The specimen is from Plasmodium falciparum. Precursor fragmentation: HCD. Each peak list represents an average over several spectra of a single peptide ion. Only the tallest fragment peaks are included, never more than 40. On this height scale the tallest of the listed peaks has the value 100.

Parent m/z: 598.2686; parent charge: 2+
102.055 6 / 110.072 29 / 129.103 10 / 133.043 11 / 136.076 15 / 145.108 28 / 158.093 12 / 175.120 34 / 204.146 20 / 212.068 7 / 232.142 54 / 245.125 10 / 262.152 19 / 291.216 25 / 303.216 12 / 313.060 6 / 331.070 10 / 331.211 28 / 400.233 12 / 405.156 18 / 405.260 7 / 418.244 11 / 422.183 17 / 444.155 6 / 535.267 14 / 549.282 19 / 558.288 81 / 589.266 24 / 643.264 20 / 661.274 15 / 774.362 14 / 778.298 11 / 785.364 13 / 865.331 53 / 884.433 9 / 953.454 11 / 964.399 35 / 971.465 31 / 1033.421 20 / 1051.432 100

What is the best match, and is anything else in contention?
1. [iTRAQ4plex]-SVSY[Phospho]IC[Carbamidomethyl]SR: very strong

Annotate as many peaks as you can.
m/z 175.120: y1
m/z 262.152: y2
m/z 422.183: y3
m/z 535.267: y4
m/z 778.298: y5
m/z 865.331: y6
m/z 964.399: y7
m/z 232.142: b1
m/z 331.211: b2
m/z 418.244: b3
m/z 661.274: b4
m/z 774.362: b5
m/z 158.093: y1-NH3
m/z 245.125: y2-NH3
m/z 405.156: y3-NH3
m/z 400.233: b3-H2O
m/z 643.264: b4-H2O
m/z 204.146: a1
m/z 303.216: a2
m/z 549.282: parent-H3PO4++
m/z 589.266: parent-H2O++
m/z 313.060: int. SY[Phospho]-H2O
m/z 331.070: int. SY[Phospho]
m/z 444.155: int. SY[Phospho]I
m/z 133.043: imm C(cam)
m/z 136.076: imm Y
m/z 145.108: whole tag

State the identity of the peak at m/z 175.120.
m/z: 175.120 | Ion: y1 | Description: the last residue (R), charge 1+

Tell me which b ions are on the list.
b1, b2, b3, b4 and b5.

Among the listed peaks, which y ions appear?
y1, y2, y3, y4, y5, y6 and y7.